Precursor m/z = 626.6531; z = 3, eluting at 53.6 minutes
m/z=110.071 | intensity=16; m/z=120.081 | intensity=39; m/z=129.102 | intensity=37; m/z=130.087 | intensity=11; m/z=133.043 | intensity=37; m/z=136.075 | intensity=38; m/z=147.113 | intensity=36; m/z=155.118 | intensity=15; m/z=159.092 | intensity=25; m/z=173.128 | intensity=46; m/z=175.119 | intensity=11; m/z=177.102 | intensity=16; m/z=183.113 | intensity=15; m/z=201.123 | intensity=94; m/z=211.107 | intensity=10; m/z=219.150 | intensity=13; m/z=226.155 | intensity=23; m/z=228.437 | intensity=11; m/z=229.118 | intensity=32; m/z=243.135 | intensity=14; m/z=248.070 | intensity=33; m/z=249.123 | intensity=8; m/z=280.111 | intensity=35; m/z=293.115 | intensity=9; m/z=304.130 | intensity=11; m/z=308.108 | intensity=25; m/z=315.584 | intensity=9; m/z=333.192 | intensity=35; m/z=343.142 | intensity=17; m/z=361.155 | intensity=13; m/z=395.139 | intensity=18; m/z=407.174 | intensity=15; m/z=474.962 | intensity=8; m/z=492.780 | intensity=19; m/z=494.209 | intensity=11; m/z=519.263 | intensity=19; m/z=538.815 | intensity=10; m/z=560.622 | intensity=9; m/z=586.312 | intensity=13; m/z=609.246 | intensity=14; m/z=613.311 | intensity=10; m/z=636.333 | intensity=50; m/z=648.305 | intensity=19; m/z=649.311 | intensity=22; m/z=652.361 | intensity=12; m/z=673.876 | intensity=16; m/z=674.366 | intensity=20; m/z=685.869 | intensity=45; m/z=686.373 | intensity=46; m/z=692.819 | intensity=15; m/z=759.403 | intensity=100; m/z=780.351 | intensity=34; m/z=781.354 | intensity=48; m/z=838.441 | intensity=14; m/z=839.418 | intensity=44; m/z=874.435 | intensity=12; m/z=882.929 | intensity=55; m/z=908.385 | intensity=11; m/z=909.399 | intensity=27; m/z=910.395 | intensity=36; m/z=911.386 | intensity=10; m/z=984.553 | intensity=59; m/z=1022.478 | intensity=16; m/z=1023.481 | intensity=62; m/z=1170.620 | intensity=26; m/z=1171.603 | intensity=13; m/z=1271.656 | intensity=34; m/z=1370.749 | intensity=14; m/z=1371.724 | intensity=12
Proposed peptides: {"LSC[Carbamidomethyl]FVTGEPKPETVWK": 0.99}
Modified residues: carbamidomethylation on C3
Mass error: -1.0 ppm
Cleavages seen: 10 of 15
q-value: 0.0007
Observed mass: 1876.937 Da
Order not shown by the fragments: G7-E8, P9-K10, P11-V14
Explained peaks:
759.403 y6
201.123 b2
984.553 y8
882.929 y15++
636.333 y11++
173.128 a2
686.373 y12++ 13C
685.869 y12++
839.418 y14++
120.081 F immonium
129.102 y1-H2O
133.043 C(cam) immonium
147.113 y1
280.111 internal C[Carbamidomethyl]F-CO
333.192 y2
1271.656 y11
248.070 internal SC[Carbamidomethyl]
1170.620 y10
159.092 W immonium
308.108 internal C[Carbamidomethyl]F
226.155 internal PK
492.780 y8++
395.139 internal SC[Carbamidomethyl]F
343.142 b3-H2O
407.174 internal C[Carbamidomethyl]FV
183.113 b2-H2O
1370.749 y12
361.155 b3
874.435 y15-NH3++
130.087 y1-NH3
494.209 internal SC[Carbamidomethyl]FV

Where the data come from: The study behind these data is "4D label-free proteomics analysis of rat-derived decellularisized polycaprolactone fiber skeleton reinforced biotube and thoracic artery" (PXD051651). Material from Rattus norvegicus was analysed. Sample details: material: decellularized polycaprolactone fiber reinforced biotube. Protease used: trypsin. Acquired on Orbitrap Fusion with HCD.